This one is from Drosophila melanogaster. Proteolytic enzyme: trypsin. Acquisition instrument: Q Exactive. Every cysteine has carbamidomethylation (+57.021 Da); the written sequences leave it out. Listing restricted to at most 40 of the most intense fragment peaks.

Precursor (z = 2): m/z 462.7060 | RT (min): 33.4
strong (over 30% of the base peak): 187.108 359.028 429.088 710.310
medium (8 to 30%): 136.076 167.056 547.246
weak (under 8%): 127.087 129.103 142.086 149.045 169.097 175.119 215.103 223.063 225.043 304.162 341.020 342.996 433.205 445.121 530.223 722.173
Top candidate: DVYNEER
Estimated confidence: confident, 99%
Modifications: none; Formula: C38H57N11O16; Theoretical neutral mass: 923.3985 Da; Precursor error: -1.1 ppm; Intensity explained: 40%; Bond coverage: 5 of 6; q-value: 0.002; Protein: Male fertility factor kl3 (kl-3, A8Y5B7); Position in protein: 603-609; Species: Drosophila melanogaster; Neutral mass: 923.397 Da; Stretches of unproven order: D1-V2
Annotated peaks: 175.12 -> y1, 304.16 -> y2, 433.21 -> y3, 547.25 -> y4, 710.31 -> y5, 215.10 -> b2, 530.22 -> y4-NH3, 187.11 -> a2, 136.08 -> Y immonium